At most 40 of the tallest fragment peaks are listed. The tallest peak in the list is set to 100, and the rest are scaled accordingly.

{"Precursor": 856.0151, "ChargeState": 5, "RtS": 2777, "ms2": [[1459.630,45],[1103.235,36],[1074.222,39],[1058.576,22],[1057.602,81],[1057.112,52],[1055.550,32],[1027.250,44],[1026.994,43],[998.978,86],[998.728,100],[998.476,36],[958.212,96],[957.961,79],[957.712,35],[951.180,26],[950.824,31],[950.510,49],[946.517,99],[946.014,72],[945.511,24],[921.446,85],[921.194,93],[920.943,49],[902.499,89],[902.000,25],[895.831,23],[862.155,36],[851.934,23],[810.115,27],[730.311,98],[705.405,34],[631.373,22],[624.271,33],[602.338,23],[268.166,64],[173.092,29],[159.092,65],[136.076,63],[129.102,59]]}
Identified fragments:
624.271	y11 2+
1459.630	y13
730.311	y13 2+
173.092	b2
129.102	y1-H2O
268.166	b3-H2O
902.499	b8-H2O
136.076	Y immonium
Proposed peptide: ATLYFPAREEDEAAGVEEAVKVASVAIPDMGEHDVMETAK
Probability: 60%

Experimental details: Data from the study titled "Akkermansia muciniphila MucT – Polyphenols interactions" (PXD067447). Species: Akkermansia muciniphila ATCC BAA-835. Conditions of this sample: strain: MucT (ATCC BAA-835); material: cells; medium: basal medium; treatment: vehicle control; time: 21 h. The peptides result from digestion with trypsin. The instrument in this experiment was Orbitrap Exploris 480; ions were fragmented by HCD.